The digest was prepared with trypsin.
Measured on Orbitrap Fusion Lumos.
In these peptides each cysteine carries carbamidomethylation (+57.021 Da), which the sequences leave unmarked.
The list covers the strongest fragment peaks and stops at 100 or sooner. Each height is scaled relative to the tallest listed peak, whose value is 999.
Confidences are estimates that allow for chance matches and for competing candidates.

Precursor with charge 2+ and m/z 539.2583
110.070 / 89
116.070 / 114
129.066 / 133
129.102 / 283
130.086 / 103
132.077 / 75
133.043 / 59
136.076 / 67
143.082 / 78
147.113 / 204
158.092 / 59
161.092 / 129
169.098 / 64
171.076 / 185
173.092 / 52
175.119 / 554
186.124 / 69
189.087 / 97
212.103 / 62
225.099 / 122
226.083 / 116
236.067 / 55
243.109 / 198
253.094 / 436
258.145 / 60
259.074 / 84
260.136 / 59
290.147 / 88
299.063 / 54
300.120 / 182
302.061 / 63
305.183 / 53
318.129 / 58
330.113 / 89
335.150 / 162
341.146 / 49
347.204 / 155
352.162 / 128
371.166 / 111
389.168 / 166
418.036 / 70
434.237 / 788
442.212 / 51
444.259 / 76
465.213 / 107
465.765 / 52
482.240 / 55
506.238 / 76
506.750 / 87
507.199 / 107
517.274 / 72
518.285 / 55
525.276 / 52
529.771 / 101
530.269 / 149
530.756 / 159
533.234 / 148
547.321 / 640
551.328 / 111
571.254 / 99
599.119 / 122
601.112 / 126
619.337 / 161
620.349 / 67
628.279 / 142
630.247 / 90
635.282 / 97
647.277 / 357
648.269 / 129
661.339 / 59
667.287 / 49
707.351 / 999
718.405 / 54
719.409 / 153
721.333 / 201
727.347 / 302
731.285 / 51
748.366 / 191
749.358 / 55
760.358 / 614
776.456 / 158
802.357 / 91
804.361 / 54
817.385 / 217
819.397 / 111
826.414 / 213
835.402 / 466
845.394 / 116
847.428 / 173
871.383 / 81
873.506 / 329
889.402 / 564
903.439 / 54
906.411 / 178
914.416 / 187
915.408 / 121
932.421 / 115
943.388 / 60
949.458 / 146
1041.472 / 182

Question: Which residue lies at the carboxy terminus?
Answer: Arginine, written R.

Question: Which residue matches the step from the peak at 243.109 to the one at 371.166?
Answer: A residue mass of 128.059, that of glutamine (Q), matches the observed gap of 128.057.

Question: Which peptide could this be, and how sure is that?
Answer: GANQCISATR - 99%

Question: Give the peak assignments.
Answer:
y1: 175.12
y3: 347.20
y4: 434.24
y5: 547.32
y6: 707.35
y8: 949.46
b2: 129.07
b3: 243.11
b4: 371.17
b8: 802.36
y1-NH3: 158.09
y8-NH3: 932.42
b3-H2O: 225.10
b3-NH3: 226.08
Imm-C(cam): 133.04

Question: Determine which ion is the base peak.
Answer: The peak at m/z 707.351 is y6: the last 6 residues (CISATR), charge 1+.